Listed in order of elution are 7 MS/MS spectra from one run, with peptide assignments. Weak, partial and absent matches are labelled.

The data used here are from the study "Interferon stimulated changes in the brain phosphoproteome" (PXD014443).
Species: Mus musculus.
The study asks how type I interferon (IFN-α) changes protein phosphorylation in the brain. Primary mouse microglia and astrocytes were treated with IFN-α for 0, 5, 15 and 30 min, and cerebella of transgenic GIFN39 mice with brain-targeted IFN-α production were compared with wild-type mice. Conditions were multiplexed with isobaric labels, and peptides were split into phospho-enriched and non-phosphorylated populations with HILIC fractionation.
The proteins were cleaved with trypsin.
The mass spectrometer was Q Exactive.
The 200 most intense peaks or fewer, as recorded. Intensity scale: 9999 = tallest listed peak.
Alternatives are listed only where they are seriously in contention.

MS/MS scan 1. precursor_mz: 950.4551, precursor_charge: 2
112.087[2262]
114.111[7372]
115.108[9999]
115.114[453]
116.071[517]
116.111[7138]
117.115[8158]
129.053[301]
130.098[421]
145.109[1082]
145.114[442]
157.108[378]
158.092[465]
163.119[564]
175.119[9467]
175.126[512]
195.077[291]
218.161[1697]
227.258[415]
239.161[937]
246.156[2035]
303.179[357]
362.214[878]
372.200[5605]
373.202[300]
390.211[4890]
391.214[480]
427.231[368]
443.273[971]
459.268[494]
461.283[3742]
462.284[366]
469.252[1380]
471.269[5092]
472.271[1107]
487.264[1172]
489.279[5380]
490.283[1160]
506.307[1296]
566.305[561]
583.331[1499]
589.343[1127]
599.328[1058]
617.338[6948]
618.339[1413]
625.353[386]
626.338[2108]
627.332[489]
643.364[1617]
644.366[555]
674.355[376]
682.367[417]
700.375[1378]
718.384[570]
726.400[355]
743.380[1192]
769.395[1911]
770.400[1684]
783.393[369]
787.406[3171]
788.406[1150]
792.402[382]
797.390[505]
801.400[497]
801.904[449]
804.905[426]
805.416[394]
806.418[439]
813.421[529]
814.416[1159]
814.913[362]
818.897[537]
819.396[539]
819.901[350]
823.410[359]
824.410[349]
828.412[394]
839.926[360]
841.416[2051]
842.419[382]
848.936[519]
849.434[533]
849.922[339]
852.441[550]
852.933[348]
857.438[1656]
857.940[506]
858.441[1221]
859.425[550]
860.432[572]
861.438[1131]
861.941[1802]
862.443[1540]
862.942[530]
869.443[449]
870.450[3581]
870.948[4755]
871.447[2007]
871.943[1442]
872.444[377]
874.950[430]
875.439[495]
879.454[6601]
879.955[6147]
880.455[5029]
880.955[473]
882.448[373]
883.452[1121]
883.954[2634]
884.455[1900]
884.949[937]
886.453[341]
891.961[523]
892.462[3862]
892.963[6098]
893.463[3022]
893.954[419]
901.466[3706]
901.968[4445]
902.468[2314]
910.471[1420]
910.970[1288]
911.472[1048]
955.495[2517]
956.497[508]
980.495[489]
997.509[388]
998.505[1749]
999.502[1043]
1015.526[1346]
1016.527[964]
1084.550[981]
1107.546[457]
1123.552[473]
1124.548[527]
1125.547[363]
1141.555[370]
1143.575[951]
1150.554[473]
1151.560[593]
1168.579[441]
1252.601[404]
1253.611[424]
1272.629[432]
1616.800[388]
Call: [iTRAQ4plex]-TGSVQTS[Phospho]PSSTPGTGRR
Chance of being right: 98%
Elemental formula: C70[13C]3H127N25[15N]O31P | Monoisotopic mass: 1898.8969 Da | Intensity explained: 54% | Backbone bonds with an ion: 9 of 16 | Order taken from the database: P8-T11, P12-R16
Matched peaks:
112.087	imm R-NH3
114.111	tag reporter
115.108	tag reporter
115.114	tag reporter
116.111	tag reporter
117.115	tag reporter
145.109	cleaved tag
157.108	y1-H2O
158.092	y1-NH3
175.119	y1
218.161	a1
246.156	b1
303.179	b2
362.214	a3
372.200	b3-H2O
373.202	b3-H2O+i
390.211	b3
391.214	b3+i
461.283	a4
462.284	a4+i
469.252	PGTGR internal
471.269	b4-H2O
472.271	b4-H2O+i
489.279	b4
490.283	b4+i
589.343	a5
599.328	b5-H2O
617.338	b5
618.339	b5+i
625.353	y6-H2O
626.338	y6-NH3
643.364	y6
644.366	y6+i
700.375	b6-H2O
718.384	b6
726.400	y7-H2O
787.406	b7-H3PO4
788.406	b7-H3PO4+i
814.416	y8-NH3
901.466	prec-H3PO4^2
901.968	prec-H3PO4^2+i
902.468	prec-H3PO4^2+2i
997.509	y10-H2O
998.505	y10-NH3
999.502	y10-NH3+i
1015.526	y10
1016.527	y10+i
1084.550	y11-H3PO4

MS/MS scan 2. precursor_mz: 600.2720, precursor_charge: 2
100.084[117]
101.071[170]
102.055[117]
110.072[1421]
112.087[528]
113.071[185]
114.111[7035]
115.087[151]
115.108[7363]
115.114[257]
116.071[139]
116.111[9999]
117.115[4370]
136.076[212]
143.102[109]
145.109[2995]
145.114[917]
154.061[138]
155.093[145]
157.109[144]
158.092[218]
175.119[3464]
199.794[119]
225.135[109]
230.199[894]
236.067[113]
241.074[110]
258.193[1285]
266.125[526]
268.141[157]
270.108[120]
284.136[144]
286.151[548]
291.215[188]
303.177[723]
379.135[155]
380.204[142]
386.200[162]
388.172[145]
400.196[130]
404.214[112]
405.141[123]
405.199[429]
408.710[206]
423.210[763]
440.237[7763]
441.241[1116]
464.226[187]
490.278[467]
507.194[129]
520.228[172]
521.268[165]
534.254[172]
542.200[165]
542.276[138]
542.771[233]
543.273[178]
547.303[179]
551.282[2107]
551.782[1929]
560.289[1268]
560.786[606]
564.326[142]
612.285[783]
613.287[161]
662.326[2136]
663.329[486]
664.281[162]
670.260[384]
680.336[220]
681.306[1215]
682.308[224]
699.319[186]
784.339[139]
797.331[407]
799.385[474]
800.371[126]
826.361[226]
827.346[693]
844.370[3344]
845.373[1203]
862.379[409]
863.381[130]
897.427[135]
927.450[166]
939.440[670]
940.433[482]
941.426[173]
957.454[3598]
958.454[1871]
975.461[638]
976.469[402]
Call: [iTRAQ4plex]-LYS[Phospho]GDHQR
Chance of being right: 99%
Elemental formula: C45[13C]3H75N15[15N]O18P | Monoisotopic mass: 1198.5254 Da | Intensity explained: 78% | Backbone bonds with an ion: 5 of 7 | Order taken from the database: Y2-S3, G4-D5
Matched peaks:
101.071	imm Q
110.072	imm H
112.087	imm R-NH3
114.111	tag reporter
115.108	tag reporter
115.114	tag reporter
116.111	tag reporter
117.115	tag reporter
136.076	imm Y
145.109	cleaved tag
157.109	y1-H2O
158.092	y1-NH3
175.119	y1
230.199	a1
258.193	b1
266.125	HQ internal
286.151	y2-NH3
303.177	y2
400.196	b6-H3PO4^2
423.210	y3-NH3
440.237	y3
441.241	y3+i
464.226	b7-H3PO4^2
490.278	b3-H3PO4
547.303	b4-H3PO4
551.282	prec-H3PO4^2
551.782	prec-H3PO4^2+i
612.285	y5
613.287	y5+i
662.326	b5-H3PO4
663.329	b5-H3PO4+i
681.306	y6-H3PO4
682.308	y6-H3PO4+i
799.385	b6-H3PO4
844.370	y7-H3PO4
845.373	y7-H3PO4+i
927.450	b7-H3PO4

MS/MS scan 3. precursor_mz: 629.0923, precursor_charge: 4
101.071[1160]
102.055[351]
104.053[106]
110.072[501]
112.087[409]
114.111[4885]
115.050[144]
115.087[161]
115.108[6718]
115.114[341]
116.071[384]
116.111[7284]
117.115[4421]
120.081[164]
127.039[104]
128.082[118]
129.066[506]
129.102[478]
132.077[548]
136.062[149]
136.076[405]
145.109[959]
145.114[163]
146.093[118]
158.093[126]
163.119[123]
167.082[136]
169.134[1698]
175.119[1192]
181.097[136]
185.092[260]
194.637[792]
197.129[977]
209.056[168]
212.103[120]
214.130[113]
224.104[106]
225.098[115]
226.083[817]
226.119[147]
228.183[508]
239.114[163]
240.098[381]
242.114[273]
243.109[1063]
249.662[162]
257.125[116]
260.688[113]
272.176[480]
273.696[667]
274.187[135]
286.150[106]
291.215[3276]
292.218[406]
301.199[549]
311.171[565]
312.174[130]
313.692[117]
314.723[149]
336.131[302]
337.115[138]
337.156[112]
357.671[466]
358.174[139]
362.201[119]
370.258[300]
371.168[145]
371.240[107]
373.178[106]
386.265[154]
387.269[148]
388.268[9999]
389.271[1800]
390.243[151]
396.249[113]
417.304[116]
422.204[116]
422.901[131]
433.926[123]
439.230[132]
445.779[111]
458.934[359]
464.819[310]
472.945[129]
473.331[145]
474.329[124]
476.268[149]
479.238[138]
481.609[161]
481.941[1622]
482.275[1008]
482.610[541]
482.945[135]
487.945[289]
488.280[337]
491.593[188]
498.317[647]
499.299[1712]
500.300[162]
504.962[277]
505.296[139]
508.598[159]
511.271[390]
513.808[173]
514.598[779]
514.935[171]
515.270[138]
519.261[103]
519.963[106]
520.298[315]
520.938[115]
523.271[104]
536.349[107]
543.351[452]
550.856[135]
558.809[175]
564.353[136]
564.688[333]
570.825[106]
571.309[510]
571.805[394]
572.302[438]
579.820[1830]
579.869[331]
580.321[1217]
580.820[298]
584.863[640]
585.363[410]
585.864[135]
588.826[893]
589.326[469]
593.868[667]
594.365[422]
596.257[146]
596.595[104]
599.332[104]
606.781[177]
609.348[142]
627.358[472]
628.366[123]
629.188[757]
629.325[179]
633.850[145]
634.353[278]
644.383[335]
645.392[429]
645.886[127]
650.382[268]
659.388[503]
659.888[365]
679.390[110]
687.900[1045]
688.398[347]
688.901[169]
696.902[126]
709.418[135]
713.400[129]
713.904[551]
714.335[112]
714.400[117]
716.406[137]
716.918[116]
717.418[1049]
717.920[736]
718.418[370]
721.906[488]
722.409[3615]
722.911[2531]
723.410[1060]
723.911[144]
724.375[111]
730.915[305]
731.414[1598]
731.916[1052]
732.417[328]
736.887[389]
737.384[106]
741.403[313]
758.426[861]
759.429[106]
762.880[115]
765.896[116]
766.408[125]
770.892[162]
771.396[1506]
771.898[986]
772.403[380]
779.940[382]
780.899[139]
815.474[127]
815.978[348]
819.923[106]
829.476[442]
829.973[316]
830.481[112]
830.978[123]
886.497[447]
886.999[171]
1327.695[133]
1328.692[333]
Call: [iTRAQ4plex]-K[iTRAQ4plex]GS[Phospho]LK[iTRAQ4plex]NGSMGSPVNQQPK[iTRAQ4plex]
Chance of being right: 98%
Elemental formula: C93[13C]12H182N29[15N]4O33PS | Monoisotopic mass: 2512.3320 Da | Intensity explained: 60% | Backbone bonds with an ion: 8 of 17 | Order taken from the database: G2-K5, G7-G10, S11-V13
Matched peaks:
101.071	imm Q
104.053	imm M
114.111	tag reporter
115.108	tag reporter
115.114	tag reporter
116.111	tag reporter
117.115	tag reporter
145.109	cleaved tag
167.082	SP-H2O internal
169.134	PV-CO internal
185.092	SP internal
194.637	y2^2
197.129	PV internal
224.104	GSP-H2O internal
226.119	QP internal
242.114	GSP internal
243.109	NQ internal
257.125	QQ internal
272.176	b3-H3PO4^2
274.187	y1-NH3
291.215	y1
292.218	y1+i
311.171	PVN internal
312.174	PVN internal+i
370.258	y2-H2O
371.168	NQQ internal
371.240	y2-NH3
388.268	y2
389.271	y2+i
417.304	b1
439.230	PVNQ internal
464.819	b5-H3PO4^2
491.593	b10^3
498.317	y3-H2O
499.299	y3-NH3
500.300	y3-NH3+i
513.808	b5^2
543.351	b3-H3PO4
570.825	b6^2
593.868	b8-H3PO4^2
594.365	b8-H3PO4^2+i
627.358	y4-NH3
628.366	y4-NH3+i
633.850	b8-H2O^2
644.383	y4
659.388	b9-H3PO4^2
659.888	b9-H3PO4^2+i
687.900	b10-H3PO4^2
688.398	b10-H3PO4^2+i
688.901	b10-H3PO4^2+2i
731.414	b11-H3PO4^2
731.916	b11-H3PO4^2+i
732.417	b11-H3PO4^2+2i
736.887	b10^2
737.384	b10^2+i
741.403	y5-NH3
758.426	y5
759.429	y5+i
771.396	b11-H2O^2
771.898	b11-H2O^2+i
772.403	b11-H2O^2+2i
779.940	b12-H3PO4^2
819.923	b12-H2O^2
829.476	b13-H3PO4^2
829.973	b13-H3PO4^2+i
830.481	b13-H3PO4^2+2i
830.978	b13-H3PO4^2+3i
886.497	b14-H3PO4^2
886.999	b14-H3PO4^2+i

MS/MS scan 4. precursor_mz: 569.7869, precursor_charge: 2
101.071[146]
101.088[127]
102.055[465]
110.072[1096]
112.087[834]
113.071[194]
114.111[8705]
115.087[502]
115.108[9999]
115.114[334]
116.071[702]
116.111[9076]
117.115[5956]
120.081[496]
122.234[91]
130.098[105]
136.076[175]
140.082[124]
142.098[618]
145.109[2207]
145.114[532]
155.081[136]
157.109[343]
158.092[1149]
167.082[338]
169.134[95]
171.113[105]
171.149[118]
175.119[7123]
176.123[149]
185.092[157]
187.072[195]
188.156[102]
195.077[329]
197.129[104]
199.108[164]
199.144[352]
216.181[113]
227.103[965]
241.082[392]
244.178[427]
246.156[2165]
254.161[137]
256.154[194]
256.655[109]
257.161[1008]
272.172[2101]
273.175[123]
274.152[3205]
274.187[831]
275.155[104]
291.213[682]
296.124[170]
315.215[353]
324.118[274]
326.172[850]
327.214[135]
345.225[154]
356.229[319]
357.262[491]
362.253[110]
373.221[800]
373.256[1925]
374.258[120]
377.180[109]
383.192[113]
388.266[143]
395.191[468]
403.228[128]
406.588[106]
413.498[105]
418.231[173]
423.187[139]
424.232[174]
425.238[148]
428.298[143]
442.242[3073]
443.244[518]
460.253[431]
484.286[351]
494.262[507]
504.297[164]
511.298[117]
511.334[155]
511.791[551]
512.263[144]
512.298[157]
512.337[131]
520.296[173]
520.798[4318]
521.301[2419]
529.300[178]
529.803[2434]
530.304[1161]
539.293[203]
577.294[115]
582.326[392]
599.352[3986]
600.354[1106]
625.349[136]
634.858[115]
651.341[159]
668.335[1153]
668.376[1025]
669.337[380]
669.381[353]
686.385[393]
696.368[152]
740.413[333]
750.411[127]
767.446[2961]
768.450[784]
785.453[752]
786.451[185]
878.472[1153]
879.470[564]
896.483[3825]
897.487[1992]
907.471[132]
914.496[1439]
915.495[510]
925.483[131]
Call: [iTRAQ4plex]-EVS[Phospho]PEVVR
Chance of being right: 99%
Elemental formula: C43[13C]3H80N12[15N]O18P | Monoisotopic mass: 1137.5553 Da | Intensity explained: 72% | Backbone bonds with an ion: 6 of 7 | Order taken from the database: P4-E5
Matched peaks:
102.055	imm E
112.087	imm R-NH3
114.111	tag reporter
115.108	tag reporter
115.114	tag reporter
116.111	tag reporter
117.115	tag reporter
145.109	cleaved tag
157.109	y1-H2O
158.092	y1-NH3
171.149	VV-CO internal
175.119	y1
176.123	y1+i
199.108	PE-CO internal
199.144	VV internal
227.103	PE internal
246.156	a1
257.161	y2-NH3
274.152	b1
274.187	y2
275.155	b1+i
326.172	PEV internal
345.225	a2
356.229	y3-NH3
373.221	b2
373.256	y3
374.258	y3+i
425.238	PEVV internal
442.242	b3-H3PO4
443.244	b3-H3PO4+i
484.286	y4-H2O
520.798	prec-H3PO4^2
521.301	prec-H3PO4^2+i
539.293	b4-H3PO4
582.326	y5-NH3
599.352	y5
600.354	y5+i
668.335	b5-H3PO4
668.376	y6-H3PO4
669.337	b5-H3PO4+i
669.381	y6-H3PO4+i
767.446	y7-H3PO4
768.450	y7-H3PO4+i

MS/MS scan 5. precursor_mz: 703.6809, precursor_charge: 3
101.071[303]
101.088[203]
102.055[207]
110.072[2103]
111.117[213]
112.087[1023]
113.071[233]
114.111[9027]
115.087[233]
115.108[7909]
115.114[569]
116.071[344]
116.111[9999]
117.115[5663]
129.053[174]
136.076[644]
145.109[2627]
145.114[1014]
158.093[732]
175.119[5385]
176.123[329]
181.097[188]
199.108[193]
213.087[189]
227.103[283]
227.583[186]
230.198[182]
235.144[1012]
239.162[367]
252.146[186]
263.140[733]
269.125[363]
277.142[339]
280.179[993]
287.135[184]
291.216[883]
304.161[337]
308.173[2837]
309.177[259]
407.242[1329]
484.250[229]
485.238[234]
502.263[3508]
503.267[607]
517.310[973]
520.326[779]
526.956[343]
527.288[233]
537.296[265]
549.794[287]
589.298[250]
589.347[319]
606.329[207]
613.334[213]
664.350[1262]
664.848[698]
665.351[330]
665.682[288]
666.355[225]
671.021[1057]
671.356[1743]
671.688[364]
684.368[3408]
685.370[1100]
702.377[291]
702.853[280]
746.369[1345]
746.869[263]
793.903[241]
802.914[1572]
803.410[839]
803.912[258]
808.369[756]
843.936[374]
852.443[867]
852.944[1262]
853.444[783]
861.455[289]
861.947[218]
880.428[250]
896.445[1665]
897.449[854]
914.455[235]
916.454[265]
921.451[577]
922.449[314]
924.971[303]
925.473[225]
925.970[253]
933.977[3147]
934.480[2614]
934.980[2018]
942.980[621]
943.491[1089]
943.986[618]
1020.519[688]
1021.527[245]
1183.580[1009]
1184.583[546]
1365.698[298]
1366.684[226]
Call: [iTRAQ4plex]-YVLSSQHRPDIS[Phospho]PTER
Chance of being right: 99%
Elemental formula: C85[13C]3H142N26[15N]O31P | Monoisotopic mass: 2108.0174 Da | Intensity explained: 74% | Backbone bonds with an ion: 7 of 15 | Order taken from the database: S4-D10, I11-S12, P13-T14
Matched peaks:
101.071	imm Q
102.055	imm E
110.072	imm H
112.087	imm R-NH3
114.111	tag reporter
115.108	tag reporter
115.114	tag reporter
116.111	tag reporter
117.115	tag reporter
136.076	imm Y
145.109	cleaved tag
158.093	y1-NH3
175.119	y1
176.123	y1+i
181.097	PT-H2O internal
199.108	PT internal
213.087	PD internal
280.179	a1
287.135	y2-NH3
304.161	y2
308.173	b1
309.177	b1+i
407.242	b2
484.250	y4-H2O
485.238	y4-NH3
502.263	y4
503.267	y4+i
520.326	b3
549.794	b8-NH3^2
589.347	b4-H2O
664.350	b10^2
664.848	b10^2+i
665.351	b10^2+2i
671.021	prec-H3PO4^3
671.356	prec-H3PO4^3+i
671.688	prec-H3PO4^3+2i
684.368	y6-H3PO4
685.370	y6-H3PO4+i
746.369	y13-H3PO4^2
746.869	y13-H3PO4^2+i
802.914	y14-H3PO4^2
803.410	y14-H3PO4^2+i
803.912	y14-H3PO4^2+2i
852.443	y15-H3PO4^2
852.944	y15-H3PO4^2+i
853.444	y15-H3PO4^2+2i
896.445	y8-H3PO4
897.449	y8-H3PO4+i

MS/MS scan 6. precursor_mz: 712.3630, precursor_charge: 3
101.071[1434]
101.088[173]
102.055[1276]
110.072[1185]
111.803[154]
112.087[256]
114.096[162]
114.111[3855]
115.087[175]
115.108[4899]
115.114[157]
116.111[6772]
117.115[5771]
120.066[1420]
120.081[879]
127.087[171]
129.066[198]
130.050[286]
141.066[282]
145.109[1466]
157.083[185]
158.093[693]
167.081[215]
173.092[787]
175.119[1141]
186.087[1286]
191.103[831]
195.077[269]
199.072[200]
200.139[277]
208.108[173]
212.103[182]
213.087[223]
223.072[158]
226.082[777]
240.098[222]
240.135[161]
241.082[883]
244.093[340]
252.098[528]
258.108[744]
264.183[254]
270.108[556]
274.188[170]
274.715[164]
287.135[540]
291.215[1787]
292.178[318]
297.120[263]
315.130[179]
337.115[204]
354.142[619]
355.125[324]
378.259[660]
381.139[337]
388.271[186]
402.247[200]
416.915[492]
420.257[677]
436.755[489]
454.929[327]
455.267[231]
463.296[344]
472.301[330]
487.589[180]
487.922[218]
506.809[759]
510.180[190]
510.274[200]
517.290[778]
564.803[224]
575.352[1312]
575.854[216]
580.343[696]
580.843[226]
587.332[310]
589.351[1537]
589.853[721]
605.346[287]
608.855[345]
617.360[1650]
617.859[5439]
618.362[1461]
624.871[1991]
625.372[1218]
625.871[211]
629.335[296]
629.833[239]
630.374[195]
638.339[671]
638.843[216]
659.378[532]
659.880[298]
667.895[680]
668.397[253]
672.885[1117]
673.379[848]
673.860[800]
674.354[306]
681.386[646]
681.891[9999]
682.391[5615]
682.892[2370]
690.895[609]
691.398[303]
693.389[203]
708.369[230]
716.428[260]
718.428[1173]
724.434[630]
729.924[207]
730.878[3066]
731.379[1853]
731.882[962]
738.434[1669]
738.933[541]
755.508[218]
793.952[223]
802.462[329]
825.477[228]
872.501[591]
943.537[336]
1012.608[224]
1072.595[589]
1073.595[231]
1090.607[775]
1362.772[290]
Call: [iTRAQ4plex]-RLK[iTRAQ4plex]S[Phospho]STSFANIQENAT
Chance of being right: 85%
Competing matches: [iTRAQ4plex]-RLK[iTRAQ4plex]SS[Phospho]TSFANIQENAT (prob. 5%); [iTRAQ4plex]-RLK[iTRAQ4plex]SST[Phospho]SFANIQENAT (prob. 5%)
Elemental formula: C82[13C]6H148N25[15N]2O32P | Monoisotopic mass: 2134.0663 Da | Intensity explained: 60% | Backbone bonds with an ion: 6 of 15 | Order taken from the database: R1-S7, I11-N14
Matched peaks (best match):
101.071	imm Q
102.055	y1-H2O
112.087	imm R-NH3
114.111	tag reporter
115.108	tag reporter
115.114	tag reporter
116.111	tag reporter
117.115	tag reporter
120.066	y1
120.081	imm F
145.109	cleaved tag
173.092	y2-H2O
191.103	y2
287.135	y3-H2O
297.120	ENA-H2O internal
315.130	ENA internal
378.259	b4-H3PO4^2
472.301	b6-H3PO4^2
564.803	b7^2
589.351	b8-H3PO4^2
589.853	b8-H3PO4^2+i
624.871	b9-H3PO4^2
625.372	b9-H3PO4^2+i
625.871	b9-H3PO4^2+2i
629.335	b8-H2O^2
629.833	b8-H2O^2+i
638.339	b8^2
638.843	b8^2+i
673.860	b9^2
681.891	b10-H3PO4^2
682.391	b10-H3PO4^2+i
682.892	b10-H3PO4^2+2i
730.878	b10^2
731.379	b10^2+i
731.882	b10^2+2i
738.434	b11-H3PO4^2
738.933	b11-H3PO4^2+i
755.508	b4-H3PO4
802.462	b12-H3PO4^2
1362.772	b10-H3PO4

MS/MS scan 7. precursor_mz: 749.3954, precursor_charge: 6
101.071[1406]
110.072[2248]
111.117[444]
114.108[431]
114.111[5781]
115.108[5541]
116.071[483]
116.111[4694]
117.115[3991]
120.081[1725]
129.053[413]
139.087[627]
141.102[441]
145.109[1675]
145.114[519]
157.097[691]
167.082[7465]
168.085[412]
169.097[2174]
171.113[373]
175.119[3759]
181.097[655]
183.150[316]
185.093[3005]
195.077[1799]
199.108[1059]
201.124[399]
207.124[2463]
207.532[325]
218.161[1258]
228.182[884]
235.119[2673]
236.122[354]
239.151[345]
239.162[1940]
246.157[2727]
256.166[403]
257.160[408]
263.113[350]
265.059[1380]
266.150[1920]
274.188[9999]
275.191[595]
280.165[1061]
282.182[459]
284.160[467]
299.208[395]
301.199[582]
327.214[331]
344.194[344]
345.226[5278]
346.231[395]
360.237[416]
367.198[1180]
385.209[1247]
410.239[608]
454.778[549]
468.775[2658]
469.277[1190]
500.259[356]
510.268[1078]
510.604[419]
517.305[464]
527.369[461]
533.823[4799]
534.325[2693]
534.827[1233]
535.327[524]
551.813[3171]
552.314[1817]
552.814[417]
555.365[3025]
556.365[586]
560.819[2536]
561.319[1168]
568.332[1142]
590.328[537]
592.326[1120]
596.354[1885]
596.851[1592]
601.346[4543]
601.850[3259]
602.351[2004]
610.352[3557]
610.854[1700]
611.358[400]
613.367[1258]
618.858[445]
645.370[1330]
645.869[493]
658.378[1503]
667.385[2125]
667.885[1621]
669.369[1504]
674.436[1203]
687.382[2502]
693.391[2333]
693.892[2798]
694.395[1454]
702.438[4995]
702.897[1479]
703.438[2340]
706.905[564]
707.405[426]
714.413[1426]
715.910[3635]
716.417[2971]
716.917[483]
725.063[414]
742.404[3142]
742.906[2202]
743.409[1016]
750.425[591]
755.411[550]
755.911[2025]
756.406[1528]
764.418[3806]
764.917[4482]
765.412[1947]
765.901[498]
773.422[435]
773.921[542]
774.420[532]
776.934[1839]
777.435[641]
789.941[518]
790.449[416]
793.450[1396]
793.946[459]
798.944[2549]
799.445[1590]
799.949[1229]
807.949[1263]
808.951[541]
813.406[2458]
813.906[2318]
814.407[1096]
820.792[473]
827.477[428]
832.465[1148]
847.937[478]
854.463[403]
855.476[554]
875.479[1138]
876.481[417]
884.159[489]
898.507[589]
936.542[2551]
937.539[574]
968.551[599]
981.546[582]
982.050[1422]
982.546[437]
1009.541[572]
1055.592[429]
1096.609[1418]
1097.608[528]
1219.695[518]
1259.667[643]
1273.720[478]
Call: [iTRAQ4plex]-TVPLFPHPSVPS[Phospho]LSPTESK[iTRAQ4plex]PALQPSPPTS[Phospho]PVRTPLEVR
Chance of being right: 40%
Competing matches: [iTRAQ4plex]-TVPLFPHPSVPSLS[Phospho]PTESK[iTRAQ4plex]PALQPSPPTS[Phospho]PVRTPLEVR (prob. 25%); [iTRAQ4plex]-TVPLFPHPSVPSLSPTESK[iTRAQ4plex]PALQPS[Phospho]PPTS[Phospho]PVRTPLEVR (prob. 20%); [iTRAQ4plex]-TVPLFPHPS[Phospho]VPSLSPTESK[iTRAQ4plex]PALQPSPPTS[Phospho]PVRTPLEVR (prob. 5%)
Matched peaks (best match):
101.071	imm Q
110.072	imm H
114.108	tag reporter
114.111	tag reporter
115.108	tag reporter
116.111	tag reporter
117.115	tag reporter
120.081	imm F
141.102	PA-CO internal
145.109	cleaved tag
157.097	PS-CO internal
167.082	PS-H2O internal
168.085	PS-H2O internal+i
169.097	PA internal
171.113	PT-CO internal
175.119	y1
181.097	PT-H2O internal
185.093	PS internal
199.108	PT internal
201.124	LS internal
207.124	PH-CO internal
218.161	a1
235.119	PH internal
236.122	PH internal+i
246.157	b1
257.160	y2-NH3
265.059	PS[Phospho] internal
266.150	PSV-H2O internal
274.188	y2
275.191	y2+i
282.182	PAL internal
284.160	PSV internal
327.214	b2-H2O
345.226	b2
346.231	b2+i
360.237	SK[iTRAQ4plex] internal
410.239	PALQ internal
468.775	b7^2
469.277	b7^2+i
510.268	y13^3
510.604	y13^3+i
517.305	b8^2
527.369	a4
533.823	y9^2
534.325	y9^2+i
534.827	y9^2+2i
535.327	y9^2+3i
551.813	b9-H2O^2
552.314	b9-H2O^2+i
552.814	b9-H2O^2+2i
555.365	b4
556.365	b4+i
560.819	b9^2
561.319	b9^2+i
568.332	y10-H3PO4^2
590.328	TESK[iTRAQ4plex] internal
592.326	PLFPH internal
601.346	b10-H2O^2
601.850	b10-H2O^2+i
602.351	b10-H2O^2+2i
610.352	b10^2
610.854	b10^2+i
611.358	b10^2+2i
613.367	y5
618.858	y11-H3PO4^2
667.385	y12-H3PO4^2
667.885	y12-H3PO4^2+i
674.436	a5
687.382	PTESK[iTRAQ4plex] internal
693.391	b12-H3PO4^2
693.892	b12-H3PO4^2+i
694.395	b12-H3PO4^2+2i
702.438	b5
703.438	b5+i
714.413	y6
715.910	y13-H3PO4^2
716.417	y13-H3PO4^2+i
716.917	y13-H3PO4^2+2i
793.450	b14-H3PO4^2
793.946	b14-H3PO4^2+i
807.949	y15-H3PO4^2
847.937	y15-H2O^2
936.542	b7
937.539	b7+i
1219.695	b10